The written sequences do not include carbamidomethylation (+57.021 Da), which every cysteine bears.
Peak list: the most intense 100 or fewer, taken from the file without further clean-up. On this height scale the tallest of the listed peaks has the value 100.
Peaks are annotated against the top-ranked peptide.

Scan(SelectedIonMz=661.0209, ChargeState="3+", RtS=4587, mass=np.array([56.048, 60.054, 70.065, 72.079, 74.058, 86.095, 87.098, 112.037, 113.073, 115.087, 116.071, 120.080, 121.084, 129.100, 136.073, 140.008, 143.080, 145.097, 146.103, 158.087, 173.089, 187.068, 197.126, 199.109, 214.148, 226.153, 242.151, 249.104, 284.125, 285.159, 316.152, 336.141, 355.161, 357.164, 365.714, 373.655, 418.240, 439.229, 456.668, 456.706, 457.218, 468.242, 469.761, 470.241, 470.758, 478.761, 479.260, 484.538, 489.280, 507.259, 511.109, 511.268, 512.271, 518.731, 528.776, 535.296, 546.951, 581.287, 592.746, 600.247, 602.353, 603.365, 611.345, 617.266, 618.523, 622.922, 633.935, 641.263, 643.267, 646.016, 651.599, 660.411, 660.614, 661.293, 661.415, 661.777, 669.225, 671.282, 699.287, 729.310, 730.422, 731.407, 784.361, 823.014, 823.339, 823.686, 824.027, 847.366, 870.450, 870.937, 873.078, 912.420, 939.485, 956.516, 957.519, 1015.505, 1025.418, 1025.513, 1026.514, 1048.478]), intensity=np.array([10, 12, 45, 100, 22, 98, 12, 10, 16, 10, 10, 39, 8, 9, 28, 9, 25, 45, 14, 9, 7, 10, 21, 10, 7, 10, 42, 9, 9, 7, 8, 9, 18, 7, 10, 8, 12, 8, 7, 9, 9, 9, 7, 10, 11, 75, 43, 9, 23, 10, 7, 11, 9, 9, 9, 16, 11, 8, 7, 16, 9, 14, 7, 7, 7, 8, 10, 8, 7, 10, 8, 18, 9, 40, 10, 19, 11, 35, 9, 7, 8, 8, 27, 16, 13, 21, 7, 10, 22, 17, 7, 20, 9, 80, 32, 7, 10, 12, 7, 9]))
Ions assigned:
y4 418.240
y5 +A 489.280
y6 +L 602.353
y7 +Q 730.422
y7++ 365.714
y9 +PE 956.516
y9++ 478.761
y10++ +I 535.296
y17++ 870.450
b2 +AA 143.080
b3 +V 242.151
b10 912.420
b11 +I 1025.513
y9-NH3 939.485
y9-H2O++ 469.761
y9-NH3++ 470.241
b6-H2O 507.259
a2 115.087
internal PAD 284.125
internal PEQ 355.161
internal IPEQ 468.242
internal PADGMQ 600.247
Imm-P 70.065
Imm-V 72.079
Imm-L/I 86.095
Imm-L/I isotope 87.098
y9++ isotope 479.260
y9 isotope 957.519
b11 isotope 1026.514
Leading candidate: AAVPADGMQAIPEQLAATAR
Match confidence: fairly confident
Theoretical neutral mass: 1980.0099 Da
Mass error: +15.6 ppm
Explained intensity: 48%
Bond coverage: 8 of 19
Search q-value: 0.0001
Protein: FAD-dependent oxidoreductase (crtI, I3R2P9)
Order taken from the database: P4-A10, P12-E13, A17-R20

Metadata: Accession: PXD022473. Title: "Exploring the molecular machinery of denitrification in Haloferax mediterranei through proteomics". Sample origin: Haloferax mediterranei ATCC 33500. The sample: strain: R-4 (ATCC 33500); material: membrane fraction (detergent micelles); genotype: wild type; treatment: anaerobic with 50 mM nitrate (denitrifying); time: 6 days anaerobic incubation; medium: 20% salt water with 0.5% yeast extract; extract: Triton X-100 solubilised membrane proteins; method: reversed-phase peptide LC, positive ESI QTOF, Auto MS/MS. Protein cleavage by trypsin. Method used for fragmentation: CID.